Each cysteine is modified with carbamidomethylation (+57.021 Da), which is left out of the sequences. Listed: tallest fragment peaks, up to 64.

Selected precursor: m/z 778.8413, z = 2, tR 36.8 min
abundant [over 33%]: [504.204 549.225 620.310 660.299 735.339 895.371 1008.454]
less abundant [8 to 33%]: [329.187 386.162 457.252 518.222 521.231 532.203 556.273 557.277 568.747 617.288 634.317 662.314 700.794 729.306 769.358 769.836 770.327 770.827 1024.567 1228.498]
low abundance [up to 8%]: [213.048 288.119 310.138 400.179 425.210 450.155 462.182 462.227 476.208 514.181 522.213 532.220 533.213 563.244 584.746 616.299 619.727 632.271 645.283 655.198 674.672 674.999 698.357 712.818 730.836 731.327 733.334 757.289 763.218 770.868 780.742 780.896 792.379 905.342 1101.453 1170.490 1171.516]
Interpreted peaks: y3 at 329.187 | b4 at 386.162 | y4 at 457.252 | a5 at 521.231 | b5-NH3 at 532.203 | b5 at 549.225 | y5 at 620.310 | a6 at 634.317 | b6-NH3 at 645.283 | b6 at 662.314 | y11 2+ at 700.794 | y12 2+ at 729.306 | y6 at 735.339 | prec-H2O 2+ at 769.836 | prec-NH3 2+ at 770.327 | prec-NH3 2+ iso1 at 770.827 | y7 at 895.371 | y8 at 1008.454 | y9 at 1171.516 | b10 at 1228.498
Possible identities:
1. VGDNYLCDYQGPR, probability 0.99
Precursor mass error: -2.9 ppm | Measured neutral mass: 1555.668 Da | Order not shown by the fragments: D3-N4, G11-R13

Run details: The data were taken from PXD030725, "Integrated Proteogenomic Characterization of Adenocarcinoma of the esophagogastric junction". Source species: Homo sapiens. The sample: material: esophagogastric junction tissue. Protein cleavage by trypsin. Measured on autoflex.